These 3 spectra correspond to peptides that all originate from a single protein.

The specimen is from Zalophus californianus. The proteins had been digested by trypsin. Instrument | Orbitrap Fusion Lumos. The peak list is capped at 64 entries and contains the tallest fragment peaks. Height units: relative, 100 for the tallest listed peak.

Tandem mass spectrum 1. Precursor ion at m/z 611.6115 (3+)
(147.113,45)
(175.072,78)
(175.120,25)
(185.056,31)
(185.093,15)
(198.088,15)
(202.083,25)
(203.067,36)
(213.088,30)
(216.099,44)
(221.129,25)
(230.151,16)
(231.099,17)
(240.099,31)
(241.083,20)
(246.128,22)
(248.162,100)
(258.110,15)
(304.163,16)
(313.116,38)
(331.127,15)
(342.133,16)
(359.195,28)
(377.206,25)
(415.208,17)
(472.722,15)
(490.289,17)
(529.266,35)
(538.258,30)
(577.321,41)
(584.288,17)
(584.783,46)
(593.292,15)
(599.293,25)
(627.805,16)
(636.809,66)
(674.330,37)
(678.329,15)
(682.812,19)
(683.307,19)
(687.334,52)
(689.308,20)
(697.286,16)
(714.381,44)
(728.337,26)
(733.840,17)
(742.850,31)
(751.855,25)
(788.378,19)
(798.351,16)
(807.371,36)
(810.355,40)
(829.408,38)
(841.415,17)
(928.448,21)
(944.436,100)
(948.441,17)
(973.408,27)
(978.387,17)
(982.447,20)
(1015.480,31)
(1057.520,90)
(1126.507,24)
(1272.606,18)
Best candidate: DSQETSQLDDHSIETK (high, 99%)
Interpreted peaks:
- y8, 944.436
- y2, 248.162
- y9, 1057.520
- a2, 175.072
- y11²⁺, 636.809
- y12²⁺, 687.334
- y10-NH3²⁺, 584.783
- y1, 147.113
- int SQ, 216.099
- y6, 714.381
- y5, 577.321
- b3-H2O, 313.116
- y7, 829.408
- b2, 203.067
- y14-NH3²⁺, 807.371
- y9²⁺, 529.266
- b2-H2O, 185.056
- y13-H2O²⁺, 742.850
- int QE-H2O, 240.099
- int ET-H2O, 213.088
- y3-H2O, 359.195
- y3, 377.206
- y13²⁺, 751.855
- y11, 1272.606
- y10-H2O²⁺, 584.288
- int ET, 231.099
- y7²⁺, 415.208
- y4, 490.289
- y2-H2O, 230.151
- y11-H2O²⁺, 627.805
- y8²⁺, 472.722
- b3, 331.127
- y10²⁺, 593.292
- int SQ-H2O, 198.088
- int QE, 258.110
- y12-H2O²⁺, 678.329

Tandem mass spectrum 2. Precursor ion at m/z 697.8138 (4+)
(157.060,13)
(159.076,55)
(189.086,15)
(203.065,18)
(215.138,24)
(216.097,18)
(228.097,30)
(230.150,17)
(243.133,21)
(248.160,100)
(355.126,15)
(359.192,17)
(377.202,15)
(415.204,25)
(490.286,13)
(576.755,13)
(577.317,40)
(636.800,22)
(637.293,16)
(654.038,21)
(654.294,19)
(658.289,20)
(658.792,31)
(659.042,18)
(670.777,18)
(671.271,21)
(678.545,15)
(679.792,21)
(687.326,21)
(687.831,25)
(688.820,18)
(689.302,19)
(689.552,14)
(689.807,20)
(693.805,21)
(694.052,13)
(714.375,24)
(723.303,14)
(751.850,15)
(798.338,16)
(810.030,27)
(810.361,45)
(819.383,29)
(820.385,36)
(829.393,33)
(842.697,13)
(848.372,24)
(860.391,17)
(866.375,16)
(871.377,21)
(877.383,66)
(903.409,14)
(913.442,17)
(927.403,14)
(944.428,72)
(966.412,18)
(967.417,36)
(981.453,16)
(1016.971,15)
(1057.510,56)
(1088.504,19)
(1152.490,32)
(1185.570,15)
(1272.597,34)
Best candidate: GTSDGDSHAKDSQETSQLDDHSIETK (high, 99%)
Interpreted peaks:
- y2, 248.160
- y8, 944.428
- y24³⁺, 877.383
- y9, 1057.510
- b2, 159.076
- y22³⁺ iso1, 810.361
- y5, 577.317
- y11, 1272.597
- b3-H2O, 228.097
- y22³⁺, 810.030
- y12²⁺ iso1, 687.831
- y7²⁺, 415.204
- y23³⁺, 848.372
- y6, 714.375
- int IE-CO, 215.138
- y11²⁺, 636.800
- y12²⁺, 687.326
- int IE, 243.133
- y24⁴⁺, 658.289
- int SD, 203.065
- int SQ, 216.097
- y3-H2O, 359.192
- y2-H2O, 230.150
- y13²⁺, 751.850
- int TS, 189.086
- y10, 1185.570
- y3, 377.202
- y8-NH3, 927.403
- y4, 490.286

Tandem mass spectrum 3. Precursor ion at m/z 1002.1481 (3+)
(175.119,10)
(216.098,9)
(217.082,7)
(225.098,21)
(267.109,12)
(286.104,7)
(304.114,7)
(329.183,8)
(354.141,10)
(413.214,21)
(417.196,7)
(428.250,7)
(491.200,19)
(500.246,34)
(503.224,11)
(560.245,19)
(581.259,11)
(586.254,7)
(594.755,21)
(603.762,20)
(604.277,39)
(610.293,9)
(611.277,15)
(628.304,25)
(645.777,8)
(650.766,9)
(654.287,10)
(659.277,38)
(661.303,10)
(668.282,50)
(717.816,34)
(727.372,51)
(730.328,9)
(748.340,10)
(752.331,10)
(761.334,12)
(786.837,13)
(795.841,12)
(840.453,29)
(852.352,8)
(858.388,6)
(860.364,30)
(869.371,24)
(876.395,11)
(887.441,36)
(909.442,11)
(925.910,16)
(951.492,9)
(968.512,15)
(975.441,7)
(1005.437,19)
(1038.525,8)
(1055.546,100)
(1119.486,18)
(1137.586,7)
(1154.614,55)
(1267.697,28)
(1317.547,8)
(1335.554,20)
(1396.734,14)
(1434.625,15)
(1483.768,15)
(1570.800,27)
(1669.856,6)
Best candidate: HSHEIGSQENSEVSSELVSQIVQSHEK (high, 99%)
Interpreted peaks:
- y9, 1055.546
- y10, 1154.614
- y6, 727.372
- b12²⁺, 668.282
- b5, 604.277
- b12-H2O²⁺, 659.277
- b13²⁺, 717.816
- y4, 500.246
- b16-H2O²⁺, 860.364
- y7, 840.453
- y11, 1267.697
- y14, 1570.800
- y5, 628.304
- b16²⁺, 869.371
- b11-H2O²⁺, 594.755
- b2, 225.098
- y3, 413.214
- b12, 1335.554
- b11²⁺, 603.762
- b4, 491.200
- b9, 1005.437
- b10²⁺, 560.245
- b10, 1119.486
- b17²⁺, 925.910
- y13, 1483.768
- y5-NH3, 611.277
- y8, 968.512
- b13, 1434.625
- y12, 1396.734
- b15-H2O²⁺, 795.841
- b14²⁺, 761.334
- int HE, 267.109
- b8, 876.395
- b9²⁺, 503.224
- b6, 661.303
- b14-H2O²⁺, 752.331
- b7, 748.340
- int SHE, 354.141
- y5-H2O, 610.293
- int SQ, 216.098
- y8-NH3, 951.492
- b7-H2O, 730.328
- int SQI, 329.183
- y9-NH3, 1038.525
- b12-H2O, 1317.547
- int SSE, 304.114
- b18²⁺, 975.441
- y10-NH3, 1137.586
- int SSE-H2O, 286.104
- int SSEL, 417.196
- int LVSQ, 428.250
- int SE, 217.082
- b8-H2O, 858.388

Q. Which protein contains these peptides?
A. Osteopontin isoform X1 (SPP1, A0A6J2DGX8).

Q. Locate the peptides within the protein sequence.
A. GTSDGDSHAKDSQETSQLDDHSIETK (198-223), DSQETSQLDDHSIETK (208-223), HSHEIGSQENSEVSSELVSQIVQSHEK (242-268).

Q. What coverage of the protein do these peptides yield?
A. The covered part amounts to 53 of 299 residues (18%).